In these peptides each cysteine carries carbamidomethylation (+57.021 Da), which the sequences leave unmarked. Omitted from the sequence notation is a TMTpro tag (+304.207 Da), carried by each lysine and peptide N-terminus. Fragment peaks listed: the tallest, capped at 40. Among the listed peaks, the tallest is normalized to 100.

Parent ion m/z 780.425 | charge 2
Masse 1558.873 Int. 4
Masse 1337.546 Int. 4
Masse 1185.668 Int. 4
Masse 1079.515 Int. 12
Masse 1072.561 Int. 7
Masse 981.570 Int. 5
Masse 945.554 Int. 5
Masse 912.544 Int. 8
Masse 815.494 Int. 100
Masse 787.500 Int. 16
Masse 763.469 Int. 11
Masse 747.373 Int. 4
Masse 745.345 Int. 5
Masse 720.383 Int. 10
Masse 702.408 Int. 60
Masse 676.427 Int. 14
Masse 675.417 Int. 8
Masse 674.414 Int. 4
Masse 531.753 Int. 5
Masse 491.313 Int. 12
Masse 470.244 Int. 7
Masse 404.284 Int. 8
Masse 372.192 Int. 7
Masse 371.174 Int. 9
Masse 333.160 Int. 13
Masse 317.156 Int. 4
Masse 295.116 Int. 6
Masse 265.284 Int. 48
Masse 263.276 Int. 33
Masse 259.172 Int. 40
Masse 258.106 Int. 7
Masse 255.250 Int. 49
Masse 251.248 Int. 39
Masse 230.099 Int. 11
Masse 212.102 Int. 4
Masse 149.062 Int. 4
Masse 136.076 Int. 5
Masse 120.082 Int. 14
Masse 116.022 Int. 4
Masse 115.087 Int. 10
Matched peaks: y6 at 745.345; b1 at 404.284; b2 at 491.313; b4 at 702.408; b5 at 815.494; b6 at 912.544; b7 at 1072.561; b8 at 1185.668; y2-H2O at 258.106; a4 at 674.414; a5 at 787.500; internal-LPC at 371.174; internal-PCIV at 470.244
First choice: VSPNLPCIVQE
Chance of being right: 0.99
Formula: C62[13C]7H115N15[15N]2O21S; Backbone bonds with an ion: 7 of 10; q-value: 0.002; Precursor neutral mass: 1558.835 Da

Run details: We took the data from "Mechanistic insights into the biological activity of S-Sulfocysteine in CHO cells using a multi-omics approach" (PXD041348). This one is from Cricetulus griseus. Experimental condition: run type: fraction series; strain: CHO-K1 GS; material: cells; extract: tryptic peptides, high pH reversed-phase fraction; fraction: fraction 2. Protein cleavage by trypsin. Instrument | timsTOF Pro.